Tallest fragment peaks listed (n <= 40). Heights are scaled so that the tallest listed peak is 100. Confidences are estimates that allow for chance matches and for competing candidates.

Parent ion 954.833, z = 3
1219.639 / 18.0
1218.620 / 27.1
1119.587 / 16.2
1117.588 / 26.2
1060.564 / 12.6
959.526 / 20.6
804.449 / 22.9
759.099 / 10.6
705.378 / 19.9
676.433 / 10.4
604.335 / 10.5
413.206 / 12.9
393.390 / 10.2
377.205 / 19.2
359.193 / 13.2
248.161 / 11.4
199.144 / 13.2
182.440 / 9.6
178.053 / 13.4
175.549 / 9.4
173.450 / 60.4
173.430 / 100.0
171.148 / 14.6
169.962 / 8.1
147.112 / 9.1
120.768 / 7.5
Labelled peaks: 147.112 -> y1, 248.161 -> y2, 377.205 -> y3, 604.335 -> y5, 705.378 -> y6, 804.449 -> y7, 1060.564 -> y9, 1117.588 -> y10, 1218.620 -> y11, 199.144 -> b2, 959.526 -> b9, 359.193 -> y3-H2O, 171.148 -> a2, 413.206 -> PSVE internal
Top candidate: VVGLDFLSQPSVETTATGQQVTNLETK [90%]
Chemical formula: C124H204N32O45
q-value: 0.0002
Protein match: Uncharacterized protein CXorf49 homolog (Q9D454)
Position in protein: 90-116
Organism: Mus musculus
Observed mass: 2861.477 Da
Stretches of unproven order: G3-Q9, P10-A16, N23-L24

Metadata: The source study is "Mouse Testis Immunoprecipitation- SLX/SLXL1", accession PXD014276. Source species: Mus musculus. The sample: material: testis lysate; treatment: SLX/SLXL1 antibody immunoprecipitation. Protease used: trypsin. The method of fragmentation was HCD.